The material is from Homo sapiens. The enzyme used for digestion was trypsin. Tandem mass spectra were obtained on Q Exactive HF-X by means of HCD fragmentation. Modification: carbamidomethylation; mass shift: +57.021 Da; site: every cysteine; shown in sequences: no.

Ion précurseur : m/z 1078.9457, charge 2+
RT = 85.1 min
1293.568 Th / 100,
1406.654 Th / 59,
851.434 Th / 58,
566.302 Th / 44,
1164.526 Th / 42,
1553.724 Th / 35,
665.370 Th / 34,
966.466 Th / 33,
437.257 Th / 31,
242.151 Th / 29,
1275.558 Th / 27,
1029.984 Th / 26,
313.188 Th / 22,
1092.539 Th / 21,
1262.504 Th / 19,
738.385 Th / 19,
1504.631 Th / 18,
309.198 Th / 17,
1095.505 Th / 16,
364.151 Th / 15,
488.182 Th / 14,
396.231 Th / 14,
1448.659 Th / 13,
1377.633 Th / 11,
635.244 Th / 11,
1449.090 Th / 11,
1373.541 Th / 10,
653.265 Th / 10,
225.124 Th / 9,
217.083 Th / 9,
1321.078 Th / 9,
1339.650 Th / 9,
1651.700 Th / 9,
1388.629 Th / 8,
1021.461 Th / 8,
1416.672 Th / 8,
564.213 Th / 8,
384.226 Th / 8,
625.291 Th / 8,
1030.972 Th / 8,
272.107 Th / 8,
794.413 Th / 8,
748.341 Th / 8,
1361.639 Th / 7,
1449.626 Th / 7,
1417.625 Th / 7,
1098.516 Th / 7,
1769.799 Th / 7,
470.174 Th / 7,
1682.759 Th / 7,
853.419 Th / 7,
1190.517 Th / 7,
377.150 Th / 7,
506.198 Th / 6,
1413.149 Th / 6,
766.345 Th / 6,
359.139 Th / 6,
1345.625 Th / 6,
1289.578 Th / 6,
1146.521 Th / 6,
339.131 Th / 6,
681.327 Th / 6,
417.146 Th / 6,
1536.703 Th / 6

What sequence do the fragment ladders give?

For the precursor at m/z 1078.9457 in charge state 2+, the neutral mass is 2155.877 Da.

With water plus a proton (19.018) as the starting point, the y ladder from the C-terminus reads:
y(n) 309.198: +290.180 = an unresolved gap
y(n) 437.257: +128.059 = Q
y(n) 566.302: +129.045 = E
y(n) 665.370: +99.068 = V
y(n) 794.413: +129.043 = E
y(n) 851.434: +57.021 = G
y(n) 966.466: +115.032 = D
y(n) 1095.505: +129.039 = E
y(n) 1262.504: +166.999 = S(+79.97)
y(n) 1504.631: +242.127 = maybe E + L/I, or K + N; order not shown
y(n) 1651.700: +147.069 = F
From the end of the y ladder to the whole peptide (MH+): 505.18 = an unresolved gap

b series, N-terminal end first, starting from the mass of a proton (1.007):
b(n) 377.150: +376.143 = an unresolved gap
b(n) 506.198: +129.048 = E
b(n) 653.265: +147.067 = F
b(n) 766.345: +113.080 = L/I

Across the two ladders, b 766.345 to the complement of y 1262.504: 129.04 = E

That gives [gap 376.143]EFLES(ph)EDGEVEQ[gap 290.180]; these steps do not settle the rest. L stands for leucine or isoleucine, which have the same mass.

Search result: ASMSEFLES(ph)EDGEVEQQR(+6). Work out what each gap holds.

The gap of 376.143 is ASMS, calculated 376.142.
The gap of 290.180 is QR(+6), calculated 290.180.
Calculated mass 2155.871 Da; observed 2155.877 Da.

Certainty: 99%
Assigned peaks: 309.198 is y2 | 437.257 is y3 | 566.302 is y4 | 665.370 is y5 | 794.413 is y6 | 851.434 is y7 | 966.466 is y8 | 1095.505 is y9 | 1262.504 is y10 | 1504.631 is y12 | 1651.700 is y13 | 377.150 is b4 | 506.198 is b5 | 653.265 is b6 | 766.345 is b7 | 1164.526 is y10-H3PO4 | 1293.568 is y11-H3PO4 | 1373.541 is y11-H2O | 1406.654 is y12-H3PO4 | 1553.724 is y13-H3PO4 | 1682.759 is y14-H3PO4 | 1769.799 is y15-H3PO4 | 272.107 is b3-H2O | 359.139 is b4-H2O | 488.182 is b5-H2O | 748.341 is b7-H2O | 217.083 is int(SE) | 364.151 is int(SEF)